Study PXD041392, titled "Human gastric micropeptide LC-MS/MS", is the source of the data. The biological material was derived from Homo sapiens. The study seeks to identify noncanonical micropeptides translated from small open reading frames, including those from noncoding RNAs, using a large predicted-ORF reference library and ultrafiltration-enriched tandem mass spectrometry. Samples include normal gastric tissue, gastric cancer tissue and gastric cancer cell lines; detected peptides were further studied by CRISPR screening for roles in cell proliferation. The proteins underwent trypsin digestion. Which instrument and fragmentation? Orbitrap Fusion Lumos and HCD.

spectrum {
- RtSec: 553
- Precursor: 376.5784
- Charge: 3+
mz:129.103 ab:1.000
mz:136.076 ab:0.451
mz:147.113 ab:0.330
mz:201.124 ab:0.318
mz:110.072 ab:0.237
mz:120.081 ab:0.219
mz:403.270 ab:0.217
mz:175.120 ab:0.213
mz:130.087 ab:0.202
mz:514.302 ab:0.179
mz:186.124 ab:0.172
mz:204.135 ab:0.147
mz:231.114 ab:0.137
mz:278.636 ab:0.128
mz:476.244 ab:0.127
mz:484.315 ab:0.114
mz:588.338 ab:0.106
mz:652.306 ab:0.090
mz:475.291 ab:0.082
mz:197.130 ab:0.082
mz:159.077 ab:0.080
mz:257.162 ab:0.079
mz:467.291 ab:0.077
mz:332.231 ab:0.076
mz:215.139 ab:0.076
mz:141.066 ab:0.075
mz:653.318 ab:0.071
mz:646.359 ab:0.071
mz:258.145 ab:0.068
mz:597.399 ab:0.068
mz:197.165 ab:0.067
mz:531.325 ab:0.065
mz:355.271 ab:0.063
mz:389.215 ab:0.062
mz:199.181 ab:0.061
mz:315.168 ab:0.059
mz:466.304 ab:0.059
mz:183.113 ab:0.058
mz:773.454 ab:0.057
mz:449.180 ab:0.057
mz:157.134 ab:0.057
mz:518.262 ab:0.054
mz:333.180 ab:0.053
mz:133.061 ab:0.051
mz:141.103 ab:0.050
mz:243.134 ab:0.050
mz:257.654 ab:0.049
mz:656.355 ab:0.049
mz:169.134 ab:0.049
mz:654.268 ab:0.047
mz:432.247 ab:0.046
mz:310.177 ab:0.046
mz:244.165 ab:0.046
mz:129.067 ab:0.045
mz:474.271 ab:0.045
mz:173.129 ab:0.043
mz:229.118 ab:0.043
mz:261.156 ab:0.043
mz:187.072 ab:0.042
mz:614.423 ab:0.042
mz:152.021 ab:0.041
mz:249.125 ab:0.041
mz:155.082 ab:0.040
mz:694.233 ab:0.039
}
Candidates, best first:
- KLIELQAGKK (0.98)
PTMs: none
Theoretical neutral mass: 1126.7074 Da
Precursor mass error: +5.3 ppm
Matched intensity: 38%
Backbone bonds with an ion: 6 of 9
Protein's organism: Homo sapiens
Observed mass: 1126.713 Da
Peak identities:
y1-H2O: 129.103
y1-NH3: 130.087
y1: 147.113
b3-H2O²⁺: 169.134
int AGK: 257.162
y5-NH3²⁺: 257.654
y3: 332.231
b3: 355.271
y4: 403.270
b4-H2O: 466.304
b4-NH3: 467.291
b4: 484.315
y5-NH3: 514.302
y5: 531.325
b5: 597.399
y7: 773.454